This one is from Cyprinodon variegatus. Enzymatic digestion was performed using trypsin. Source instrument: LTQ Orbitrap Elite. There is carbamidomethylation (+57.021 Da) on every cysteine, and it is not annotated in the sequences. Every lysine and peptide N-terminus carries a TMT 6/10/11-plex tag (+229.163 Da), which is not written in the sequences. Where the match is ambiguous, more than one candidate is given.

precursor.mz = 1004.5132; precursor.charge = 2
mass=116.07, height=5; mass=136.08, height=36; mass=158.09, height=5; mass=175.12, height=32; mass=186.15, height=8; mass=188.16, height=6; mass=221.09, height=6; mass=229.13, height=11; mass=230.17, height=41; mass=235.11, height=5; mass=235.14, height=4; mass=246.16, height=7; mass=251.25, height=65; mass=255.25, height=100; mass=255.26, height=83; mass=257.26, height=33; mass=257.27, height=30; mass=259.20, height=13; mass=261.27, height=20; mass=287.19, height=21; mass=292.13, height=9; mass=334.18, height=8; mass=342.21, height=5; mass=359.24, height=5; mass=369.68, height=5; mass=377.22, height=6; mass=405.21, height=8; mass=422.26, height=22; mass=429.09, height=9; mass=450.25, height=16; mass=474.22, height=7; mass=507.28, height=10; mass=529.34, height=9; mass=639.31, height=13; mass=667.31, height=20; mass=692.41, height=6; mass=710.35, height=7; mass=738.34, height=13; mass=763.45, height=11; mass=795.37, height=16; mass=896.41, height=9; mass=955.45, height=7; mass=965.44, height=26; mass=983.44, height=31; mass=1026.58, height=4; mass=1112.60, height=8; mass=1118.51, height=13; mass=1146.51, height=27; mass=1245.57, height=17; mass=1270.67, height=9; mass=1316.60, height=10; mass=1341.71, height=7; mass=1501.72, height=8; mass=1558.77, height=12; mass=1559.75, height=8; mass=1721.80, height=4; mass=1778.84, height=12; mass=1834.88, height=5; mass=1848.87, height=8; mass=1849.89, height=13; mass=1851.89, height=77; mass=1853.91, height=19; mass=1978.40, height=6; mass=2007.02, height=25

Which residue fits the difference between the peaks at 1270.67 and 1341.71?
Taking the difference yields 71.04, in agreement with alanine (A), residue mass 71.04.

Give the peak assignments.
m/z 136.08: Imm-Y
m/z 158.09: y1-NH3
m/z 175.12: y1
m/z 229.13: y2-NH3
m/z 230.17: tag ion
m/z 246.16: y2
m/z 259.20: a1
m/z 287.19: b1
m/z 292.13: internal-AYG
m/z 334.18: internal-YVA
m/z 342.21: y3-NH3
m/z 359.24: y3
m/z 405.21: internal-AYGL
m/z 422.26: a2
m/z 450.25: b2
m/z 507.28: b3
m/z 529.34: y5
m/z 639.31: a4
m/z 667.31: b4
m/z 692.41: y6
m/z 710.35: a5
m/z 738.34: b5
m/z 763.45: y7
m/z 795.37: b6
m/z 896.41: b7
m/z 955.45: a8
m/z 965.44: b8-H2O
m/z 983.44: b8
m/z 1112.60: y10
m/z 1118.51: a9
m/z 1146.51: b9
m/z 1245.57: b10
m/z 1270.67: y12
m/z 1316.60: b11
m/z 1341.71: y13
m/z 1558.77: y15
m/z 1721.80: y16

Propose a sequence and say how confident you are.
#1 GYGCAGTSYVAYGLIAR 0.99

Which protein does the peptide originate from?
Glutaryl-CoA dehydrogenase, mitochondrial (A0A3Q2DWH7), residues 114 to 130.